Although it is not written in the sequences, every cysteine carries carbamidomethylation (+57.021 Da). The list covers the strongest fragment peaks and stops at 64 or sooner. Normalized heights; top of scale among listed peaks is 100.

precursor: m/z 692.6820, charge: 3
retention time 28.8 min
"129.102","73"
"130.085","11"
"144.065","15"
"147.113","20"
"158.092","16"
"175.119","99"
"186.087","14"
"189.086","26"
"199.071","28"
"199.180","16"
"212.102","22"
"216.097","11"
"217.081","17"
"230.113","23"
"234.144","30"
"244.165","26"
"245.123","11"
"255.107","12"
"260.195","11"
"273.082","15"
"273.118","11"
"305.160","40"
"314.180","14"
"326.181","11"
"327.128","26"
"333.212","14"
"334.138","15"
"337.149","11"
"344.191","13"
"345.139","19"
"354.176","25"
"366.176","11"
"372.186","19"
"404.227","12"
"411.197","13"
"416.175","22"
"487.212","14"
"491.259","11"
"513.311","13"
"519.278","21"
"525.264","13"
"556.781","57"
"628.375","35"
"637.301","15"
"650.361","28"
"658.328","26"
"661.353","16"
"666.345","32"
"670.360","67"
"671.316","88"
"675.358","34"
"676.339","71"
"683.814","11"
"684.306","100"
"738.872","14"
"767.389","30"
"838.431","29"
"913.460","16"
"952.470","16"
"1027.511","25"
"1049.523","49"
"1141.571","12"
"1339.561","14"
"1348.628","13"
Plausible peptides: {"DTQAAIKGQNPNATFGEVSK": "99%"}
Monoisotopic mass: 2075.0283 Da; Precursor mass error: -2.0 ppm; Bonds covered: 14 of 19
Annotated peaks:
- 147.11: y1
- 234.14: y2
- 333.21: y3
- 519.28: y5
- 666.35: y6
- 767.39: y7
- 838.43: y8
- 952.47: y9
- 1049.52: y10
- 525.26: y10^2
- 738.87: y14^2
- 217.08: b2
- 345.14: b3
- 416.18: b4
- 487.21: b5
- 1027.51: b10
- 129.10: y1-H2O
- 130.09: y1-NH3
- 199.07: b2-H2O
- 327.13: b3-H2O
- 189.09: a2
- 314.18: internal KGQ
- 334.14: internal FGE
- 372.19: internal TQAA

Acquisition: The sample originates from Homo sapiens. The sample: clinical group: histologically normal; time: fetal; material: testis; extract: basic reversed-phase peptide fractionation; method: basic reversed-phase fractionation, LTQ Orbitrap Elite; fraction: 26. The protein sample was treated with trypsin for digestion. MS2 fragmentation method: HCD.